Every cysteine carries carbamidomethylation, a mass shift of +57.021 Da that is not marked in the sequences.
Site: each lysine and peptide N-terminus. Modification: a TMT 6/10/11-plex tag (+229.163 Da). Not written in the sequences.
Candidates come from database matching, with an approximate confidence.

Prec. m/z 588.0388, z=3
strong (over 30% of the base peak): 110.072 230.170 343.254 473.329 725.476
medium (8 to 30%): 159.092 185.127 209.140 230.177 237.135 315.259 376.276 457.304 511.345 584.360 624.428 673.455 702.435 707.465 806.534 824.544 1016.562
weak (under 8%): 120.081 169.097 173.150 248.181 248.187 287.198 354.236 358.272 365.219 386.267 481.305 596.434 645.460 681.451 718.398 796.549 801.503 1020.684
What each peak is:
376.276,y1
473.329,y2
702.435,y4
801.503,y5
343.254,b1
511.345,b3
624.428,b4
725.476,b5
824.544,b6
481.305,b7²⁺
584.360,y3-NH3
707.465,b5-H2O
806.534,b6-H2O
315.259,a1
596.434,a4
796.549,a6
169.097,internal-PA
185.127,internal-AL
209.140,internal-VH-CO
237.135,internal-VH
110.072,imm(H)
230.170,tag ion
Possible identities:
1. LPALTVHVTQPK (confidence 99%)
Mods: only the fixed ones | Formula: C76[13C]8H142N18[15N]2O20 | Monoisotopic mass: 1761.0918 Da | Precursor error: +1.6 ppm | Matched intensity: 77% | Cleavages seen: 9 of 11 | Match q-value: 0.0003 | From protein: Prosaposin (PSAP, P07602) | Taxon: Homo sapiens | Precursor neutral mass: 1761.095 Da | Order not shown by the fragments: P2-A3, T9-Q10

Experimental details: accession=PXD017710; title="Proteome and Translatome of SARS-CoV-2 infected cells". Organism(s): Homo sapiens. Sample details: run type: fraction series; material: cells; fraction: 8. The enzyme used for digestion was trypsin. Data were collected with HCD fragmentation on Q Exactive HF.